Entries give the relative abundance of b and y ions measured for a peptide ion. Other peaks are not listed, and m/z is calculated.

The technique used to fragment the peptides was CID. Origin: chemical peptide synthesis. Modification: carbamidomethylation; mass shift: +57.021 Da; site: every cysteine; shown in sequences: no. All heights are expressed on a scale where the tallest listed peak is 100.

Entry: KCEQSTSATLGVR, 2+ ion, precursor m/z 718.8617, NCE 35
274.187 : 4 [y2], 289.133 : 14 [b2], 331.209 : 24 [y3],
352.208 : 2 [y7(2+)], 411.177 : 1 [b7(2+)], 418.175 : 25 [b3],
444.293 : 21 [y4], 446.695 : 5 [b8(2+)], 497.219 : 2 [b9(2+)],
510.278 : 2 [y10(2+)], 545.341 : 33 [y5], 546.234 : 12 [b4],
553.761 : 4 [b10(2+)], 574.799 : 3 [y11(2+)], 582.272 : 1 [b11(2+)],
616.378 : 33 [y6], 631.806 : 2 [b12(2+)], 633.266 : 12 [b5],
654.814 : 46 [y12(2+)], 703.410 : 66 [y7], 734.314 : 5 [b6],
804.457 : 56 [y8], 821.346 : 7 [b7], 891.489 : 100 [y9],
892.383 : 41 [b8], 993.431 : 6 [b9], 1019.548 : 78 [y10],
1106.515 : 15 [b10], 1148.591 : 81 [y11], 1163.536 : 11 [b11],
1262.604 : 14 [b12], 1308.621 : 84 [y12]

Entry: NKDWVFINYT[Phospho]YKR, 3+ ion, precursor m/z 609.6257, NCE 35
175.119 : 2 [y1], 233.642 : 6 [y3(2+)], 243.145 : 15 [b2],
272.629 : 3 [b4(2+)], 303.214 : 6 [y2], 322.164 : 5 [b5(2+)],
324.149 : 6 [y4(2+)], 358.172 : 16 [b3], 395.698 : 3 [b6(2+)],
405.681 : 10 [y5(2+)], 452.240 : 7 [b7(2+)], 462.702 : 11 [y6(2+)],
466.277 : 24 [y3], 509.261 : 60 [b8(2+)], 519.244 : 16 [y7(2+)],
544.251 : 45 [b4], 590.793 : 8 [b9(2+)], 592.779 : 53 [y8(2+)],
642.313 : 15 [y9(2+)], 643.320 : 31 [b5], 647.291 : 3 [y4],
681.300 : 1 [b10(2+)], 735.352 : 35 [y10(2+)], 762.832 : 2 [b11(2+)],
790.388 : 69 [b6], 792.866 : 100 [y11(2+)], 810.355 : 11 [y5],
826.879 : 24 [b12(2+)], 856.913 : 3 [y12(2+)], 903.472 : 11 [b7],
924.398 : 17 [y6], 1017.515 : 48 [b8], 1037.482 : 6 [y7],
1184.550 : 5 [y8]

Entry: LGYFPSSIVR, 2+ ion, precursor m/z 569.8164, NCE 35
274.187 : 2 [y2], 329.698 : 4 [y6(2+)], 334.176 : 18 [b3],
403.232 : 3 [y7(2+)], 474.303 : 1 [y4], 481.245 : 23 [b4],
484.764 : 10 [y8(2+)], 513.274 : 1 [y9(2+)], 561.336 : 16 [y5],
658.388 : 100 [y6], 805.457 : 25 [y7], 964.514 : 2 [b9],
968.520 : 4 [y8], 1025.542 : 4 [y9]

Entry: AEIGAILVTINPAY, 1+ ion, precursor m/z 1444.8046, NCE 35
442.230 : 4 [b5], 555.314 : 29 [b6], 668.398 : 54 [b7],
678.346 : 14 [y6], 767.466 : 100 [b8], 777.414 : 14 [y7],
868.514 : 57 [b9], 890.498 : 11 [y8], 981.598 : 32 [b10],
1095.641 : 79 [b11], 1263.731 : 7 [b13]

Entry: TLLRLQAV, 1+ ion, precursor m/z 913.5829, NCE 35
328.223 : 3 [b3], 430.266 : 1 [y4], 484.324 : 42 [b4],
586.367 : 14 [y5], 597.408 : 14 [b5], 699.451 : 24 [y6],
725.467 : 27 [b6], 796.504 : 100 [b7], 812.535 : 6 [y7]

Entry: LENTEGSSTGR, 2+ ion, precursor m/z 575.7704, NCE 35
175.119 : 5 [y1], 232.140 : 2 [y2], 243.134 : 22 [b2],
333.188 : 5 [y3], 357.177 : 8 [b3], 397.686 : 5 [y8(2+)],
420.220 : 18 [y4], 454.707 : 22 [y9(2+)], 458.225 : 22 [b4],
507.252 : 12 [y5], 519.228 : 12 [y10(2+)], 564.274 : 100 [y6],
587.267 : 12 [b5], 693.316 : 43 [y7], 731.321 : 5 [b7],
794.364 : 25 [y8], 908.407 : 83 [y9], 919.400 : 2 [b9],
976.422 : 5 [b10], 1037.449 : 2 [y10]

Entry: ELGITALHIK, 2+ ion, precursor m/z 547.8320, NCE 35
243.134 : 10 [b2], 260.197 : 9 [y2], 300.155 : 8 [b3],
341.716 : 3 [y6(2+)], 397.256 : 17 [y3], 398.258 : 4 [y7(2+)],
413.239 : 14 [b4], 418.237 : 5 [b8(2+)], 426.769 : 23 [y8(2+)],
474.779 : 7 [b9(2+)], 483.311 : 18 [y9(2+)], 510.340 : 21 [y4],
514.287 : 12 [b5], 581.377 : 18 [y5], 585.324 : 5 [b6],
682.425 : 100 [y6], 698.408 : 6 [b7], 795.509 : 4 [y7],
835.467 : 7 [b8], 852.530 : 29 [y8], 948.551 : 8 [b9],
965.614 : 2 [y9]

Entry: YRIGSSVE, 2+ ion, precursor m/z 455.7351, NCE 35
148.060 : 31 [y1], 247.129 : 8 [y2], 320.172 : 18 [b2],
334.161 : 3 [y3], 382.208 : 25 [b7(2+)], 421.193 : 3 [y4],
433.256 : 9 [b3], 478.214 : 2 [y5], 490.277 : 4 [b4],
577.309 : 8 [b5], 591.298 : 22 [y6], 664.341 : 12 [b6],
763.410 : 100 [b7]

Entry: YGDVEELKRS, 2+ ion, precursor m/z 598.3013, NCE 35
221.092 : 8 [b2], 262.151 : 20 [y2], 316.690 : 2 [y5(2+)],
336.119 : 71 [b3], 381.211 : 6 [y6(2+)], 390.246 : 27 [y3],
430.745 : 65 [y7(2+)], 435.187 : 9 [b4], 467.729 : 2 [b8(2+)],
488.259 : 43 [y8(2+)], 503.330 : 41 [y4], 516.770 : 47 [y9(2+)],
545.780 : 73 [b9(2+)], 564.230 : 11 [b5], 632.373 : 63 [y5],
693.273 : 10 [b6], 761.415 : 100 [y6], 806.357 : 9 [b7],
860.484 : 33 [y7], 934.452 : 5 [b8], 975.511 : 11 [y8],
1032.532 : 8 [y9]

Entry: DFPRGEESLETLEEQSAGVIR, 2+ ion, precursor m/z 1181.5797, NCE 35
444.293 : 1 [y4], 516.257 : 1 [b4], 602.362 : 1 [y6],
702.321 : 2 [b6], 730.421 : 4 [y7], 816.873 : 2 [b14(2+)],
831.363 : 2 [b7], 859.463 : 5 [y8], 988.506 : 1 [y9],
1002.006 : 3 [y18(2+)], 1031.479 : 1 [b9], 1050.532 : 6 [y19(2+)],
1101.590 : 3 [y10], 1124.066 : 100 [y20(2+)], 1160.522 : 5 [b10],
1202.638 : 5 [y11], 1331.680 : 3 [y12], 1444.764 : 2 [y13],
1503.696 : 3 [b13], 1531.796 : 5 [y14], 1632.739 : 2 [b14],
1660.839 : 2 [y15], 1846.903 : 2 [y17]

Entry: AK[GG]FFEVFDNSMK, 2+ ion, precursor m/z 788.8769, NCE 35
278.153 : 2 [y2], 314.182 : 19 [b2], 365.185 : 4 [y3],
418.719 : 4 [b6(2+)], 461.251 : 29 [b3], 479.228 : 15 [y4],
558.755 : 2 [y9(2+)], 594.255 : 19 [y5], 608.319 : 15 [b4],
632.289 : 2 [y10(2+)], 650.304 : 1 [b10(2+)], 715.824 : 3 [b11(2+)],
737.362 : 20 [b5], 741.324 : 48 [y6], 753.358 : 13 [y11(2+)],
836.430 : 27 [b6], 840.392 : 33 [y7], 969.435 : 38 [y8],
983.499 : 13 [b7], 1098.526 : 14 [b8], 1116.503 : 57 [y9],
1212.568 : 4 [b9], 1263.571 : 100 [y10], 1299.600 : 3 [b10],
1430.641 : 6 [b11]

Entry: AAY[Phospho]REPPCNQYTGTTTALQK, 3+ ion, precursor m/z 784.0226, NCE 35
275.171 : 1 [y2], 381.721 : 3 [y7(2+)], 386.111 : 2 [b3],
388.255 : 6 [y3], 410.232 : 1 [y8(2+)], 433.184 : 3 [b7(2+)],
459.293 : 4 [y4], 460.756 : 2 [y9(2+)], 513.199 : 9 [b8(2+)],
542.212 : 12 [b4], 560.340 : 6 [y5], 570.221 : 14 [b9(2+)],
606.317 : 5 [y11(2+)], 634.250 : 53 [b10(2+)], 661.388 : 10 [y6],
663.338 : 8 [y12(2+)], 671.255 : 44 [b5], 715.782 : 61 [b11(2+)],
743.354 : 18 [y13(2+)], 762.436 : 35 [y7], 766.305 : 100 [b12(2+)],
768.308 : 27 [b6], 791.880 : 3 [y14(2+)], 794.816 : 2 [b13(2+)],
819.457 : 42 [y8], 840.406 : 53 [y15(2+)], 845.340 : 7 [b14(2+)],
865.360 : 5 [b7], 895.864 : 8 [b15(2+)], 904.928 : 5 [y16(2+)],
920.505 : 50 [y9], 946.388 : 21 [b16(2+)], 981.906 : 11 [b17(2+)],
982.978 : 8 [y17(2+)], 1025.391 : 11 [b8], 1038.448 : 5 [b18(2+)],
1083.568 : 28 [y10], 1102.478 : 16 [b19(2+)], 1104.493 : 11 [y18(2+)],
1139.434 : 11 [b9], 1140.012 : 2 [y19(2+)], 1211.627 : 6 [y11],
1267.493 : 2 [b10], 1325.670 : 5 [y12]